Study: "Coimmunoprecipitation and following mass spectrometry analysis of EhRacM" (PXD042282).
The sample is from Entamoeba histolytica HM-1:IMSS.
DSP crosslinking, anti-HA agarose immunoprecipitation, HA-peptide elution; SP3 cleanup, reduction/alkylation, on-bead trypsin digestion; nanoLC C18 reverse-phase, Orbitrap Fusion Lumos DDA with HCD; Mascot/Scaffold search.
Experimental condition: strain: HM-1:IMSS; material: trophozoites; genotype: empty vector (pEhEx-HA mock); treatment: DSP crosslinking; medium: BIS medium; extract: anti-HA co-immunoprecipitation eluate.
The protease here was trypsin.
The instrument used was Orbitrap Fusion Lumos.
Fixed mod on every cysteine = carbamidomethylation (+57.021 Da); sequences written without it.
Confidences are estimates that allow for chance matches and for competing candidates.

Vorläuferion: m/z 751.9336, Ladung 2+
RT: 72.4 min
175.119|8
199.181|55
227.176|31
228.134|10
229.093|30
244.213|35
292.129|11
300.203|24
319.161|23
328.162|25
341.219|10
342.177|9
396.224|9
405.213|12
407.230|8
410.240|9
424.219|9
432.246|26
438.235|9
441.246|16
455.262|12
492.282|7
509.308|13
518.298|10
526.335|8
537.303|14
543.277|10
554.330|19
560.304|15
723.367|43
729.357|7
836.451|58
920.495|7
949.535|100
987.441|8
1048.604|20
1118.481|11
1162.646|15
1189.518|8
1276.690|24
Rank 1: LLNNVILYQIGDK - 99%
Modified residues: none
Calculated monoisotopic mass: 1501.8504 Da
Mass error: +1.5 ppm
Intensity explained: 79%
Bond coverage: 9 of 12
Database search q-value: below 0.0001
Species: Entamoeba histolytica
Stretches of unproven order: G11-K13
Annotation: a2 = 199.181; b2 = 227.176; int. LN = 228.134; int. NN = 229.093; int. YQ = 292.129; y3 = 319.161; int. NNV = 328.162; b3 = 341.219; int. LNN = 342.177; int. LYQ = 405.213; y4 = 432.246; b4-NH3 = 438.235; int. LNNV = 441.246; b4 = 455.262; int. ILYQ = 518.298; a5 = 526.335; b5-NH3 = 537.303; y5-NH3 = 543.277; b5 = 554.330; y5 = 560.304; y6 = 723.367; y7 = 836.451; y8 = 949.535; y9 = 1048.604; y10 = 1162.646; y11 = 1276.690
Further peaks fit a co-eluting peptide: VHIGATNLNFAMEEYVYER/3 at m/z 752.70, with y1 = 175.119; y5 = 729.357; b9 = 920.495; y7 = 987.441; y8 = 1118.481; y9 = 1189.518